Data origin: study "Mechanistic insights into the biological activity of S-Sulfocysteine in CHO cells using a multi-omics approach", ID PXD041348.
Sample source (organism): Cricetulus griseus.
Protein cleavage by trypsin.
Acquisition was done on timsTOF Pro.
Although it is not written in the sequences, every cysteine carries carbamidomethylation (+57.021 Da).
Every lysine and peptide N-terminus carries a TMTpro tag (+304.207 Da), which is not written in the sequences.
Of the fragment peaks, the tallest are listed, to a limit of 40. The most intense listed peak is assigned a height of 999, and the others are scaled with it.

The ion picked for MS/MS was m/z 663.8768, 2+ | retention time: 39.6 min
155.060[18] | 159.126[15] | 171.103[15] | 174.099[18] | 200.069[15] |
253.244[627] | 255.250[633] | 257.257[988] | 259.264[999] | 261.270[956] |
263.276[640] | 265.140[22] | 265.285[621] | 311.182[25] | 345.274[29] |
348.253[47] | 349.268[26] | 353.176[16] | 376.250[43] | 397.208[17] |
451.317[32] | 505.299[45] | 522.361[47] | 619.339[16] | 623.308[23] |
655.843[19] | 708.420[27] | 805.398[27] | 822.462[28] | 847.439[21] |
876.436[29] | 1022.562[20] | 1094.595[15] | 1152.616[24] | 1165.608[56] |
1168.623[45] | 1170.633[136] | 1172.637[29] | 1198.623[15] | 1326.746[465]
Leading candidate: AENGEAK (fair)
Neutral mass: 1325.739 Da
Interpreted peaks:
155.060[18] "?" | 159.126[15] "?" | 171.103[15] "?" | 174.099[18] "?" | 200.069[15] "?" |
253.244[627] "?" | 255.250[633] "?" | 257.257[988] "?" | 259.264[999] "?" | 261.270[956] "?" |
263.276[640] "?" | 265.140[22] "?" | 265.285[621] "?" | 311.182[25] "?" | 345.274[29] "?" |
348.253[47] "a1" | 349.268[26] "?" | 353.176[16] "?" | 376.250[43] "b1" | 397.208[17] "?" |
451.317[32] "y1" | 505.299[45] "b2" | 522.361[47] "y2" | 619.339[16] "b3" | 623.308[23] "?" |
655.843[19] "?" | 708.420[27] "y4" | 805.398[27] "b5" | 822.462[28] "y5" | 847.439[21] "?" |
876.436[29] "b6" | 1022.562[20] "?" | 1094.595[15] "?" | 1152.616[24] "?" | 1165.608[56] "?" |
1168.623[45] "?" | 1170.633[136] "?" | 1172.637[29] "?" | 1198.623[15] "?" | 1326.746[465] "prec"